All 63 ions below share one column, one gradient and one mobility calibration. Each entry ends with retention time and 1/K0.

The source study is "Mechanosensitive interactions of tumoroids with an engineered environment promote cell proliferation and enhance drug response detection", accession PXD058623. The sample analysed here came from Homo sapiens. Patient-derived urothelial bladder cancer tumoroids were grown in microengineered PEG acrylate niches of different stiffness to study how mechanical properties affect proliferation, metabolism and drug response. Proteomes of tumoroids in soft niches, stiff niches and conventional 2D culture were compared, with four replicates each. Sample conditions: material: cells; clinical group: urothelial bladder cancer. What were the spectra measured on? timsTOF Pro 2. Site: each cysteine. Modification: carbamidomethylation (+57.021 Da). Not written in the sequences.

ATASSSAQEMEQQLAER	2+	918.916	23.1	1.050
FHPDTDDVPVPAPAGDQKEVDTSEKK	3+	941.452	17.1	0.997
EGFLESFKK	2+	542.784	23.3	0.811
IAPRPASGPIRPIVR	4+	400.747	14.6	0.774
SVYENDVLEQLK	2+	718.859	30.4	0.965
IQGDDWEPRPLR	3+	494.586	21.2	0.795
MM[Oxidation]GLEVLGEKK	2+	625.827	21.6	0.921
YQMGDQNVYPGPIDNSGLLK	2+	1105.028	32.4	1.178
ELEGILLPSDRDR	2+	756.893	27.4	1.022
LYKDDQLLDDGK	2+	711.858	16.5	0.976
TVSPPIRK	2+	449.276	8.2	0.756
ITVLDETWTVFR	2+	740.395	40.3	0.976
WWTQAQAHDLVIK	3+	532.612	28.5	0.814
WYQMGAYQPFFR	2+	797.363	36.7	0.998
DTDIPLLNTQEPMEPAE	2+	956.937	38.3	1.092
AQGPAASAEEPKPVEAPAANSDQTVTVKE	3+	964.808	16.7	1.011
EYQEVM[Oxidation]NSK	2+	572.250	6.9	0.826
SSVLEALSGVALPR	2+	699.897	38.7	1.023
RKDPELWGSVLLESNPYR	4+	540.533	33.1	0.841
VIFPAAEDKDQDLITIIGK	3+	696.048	35.5	0.918
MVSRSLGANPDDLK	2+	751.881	13.5	0.969
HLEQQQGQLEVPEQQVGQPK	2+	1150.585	16.5	1.183
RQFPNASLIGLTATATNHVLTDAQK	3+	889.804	33.8	1.113
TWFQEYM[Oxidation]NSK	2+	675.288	25.3	0.908
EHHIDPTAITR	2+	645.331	11.8	0.891
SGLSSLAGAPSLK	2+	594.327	25.8	0.882
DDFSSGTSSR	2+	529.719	8.2	0.807
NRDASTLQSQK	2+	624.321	5.8	0.903
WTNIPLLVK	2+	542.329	34.8	0.820
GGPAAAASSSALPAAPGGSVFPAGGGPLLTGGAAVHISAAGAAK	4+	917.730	34.9	1.180
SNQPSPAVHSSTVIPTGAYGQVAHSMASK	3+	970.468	23.3	1.150
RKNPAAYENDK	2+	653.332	5.7	0.889
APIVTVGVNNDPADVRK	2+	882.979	19.5	1.110
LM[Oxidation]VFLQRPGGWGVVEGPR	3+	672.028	32.7	0.876
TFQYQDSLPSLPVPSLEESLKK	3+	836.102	36.8	0.940
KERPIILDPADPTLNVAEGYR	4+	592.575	29.5	0.878
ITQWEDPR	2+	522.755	15.5	0.831
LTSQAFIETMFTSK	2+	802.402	38.1	1.037
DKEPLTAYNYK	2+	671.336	15.3	0.923
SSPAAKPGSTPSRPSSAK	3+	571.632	5.8	0.796
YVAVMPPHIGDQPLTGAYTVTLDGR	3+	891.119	34.5	1.007
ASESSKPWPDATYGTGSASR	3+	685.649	16.1	0.840
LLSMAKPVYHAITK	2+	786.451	20.0	1.062
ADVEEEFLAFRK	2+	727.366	31.1	0.990
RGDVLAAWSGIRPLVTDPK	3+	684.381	32.6	0.963
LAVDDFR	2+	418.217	21.0	0.759
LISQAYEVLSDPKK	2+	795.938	25.0	1.052
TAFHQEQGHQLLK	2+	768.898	10.8	1.016
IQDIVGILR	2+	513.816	32.3	0.820
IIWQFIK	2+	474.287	35.4	0.782
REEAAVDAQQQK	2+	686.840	5.9	0.902
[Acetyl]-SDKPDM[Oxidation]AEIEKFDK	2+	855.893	17.4	1.034
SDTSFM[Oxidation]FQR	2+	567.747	19.0	0.835
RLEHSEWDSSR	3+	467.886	8.5	0.758
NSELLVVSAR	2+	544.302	23.0	0.858
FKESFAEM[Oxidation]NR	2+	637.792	11.4	0.893
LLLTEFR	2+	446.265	31.2	0.782
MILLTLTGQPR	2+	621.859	34.4	0.896
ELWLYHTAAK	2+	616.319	23.9	0.895
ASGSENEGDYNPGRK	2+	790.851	6.5	0.974
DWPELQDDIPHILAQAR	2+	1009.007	39.0	1.185
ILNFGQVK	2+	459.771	25.0	0.768
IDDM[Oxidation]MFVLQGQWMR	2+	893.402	38.6	1.053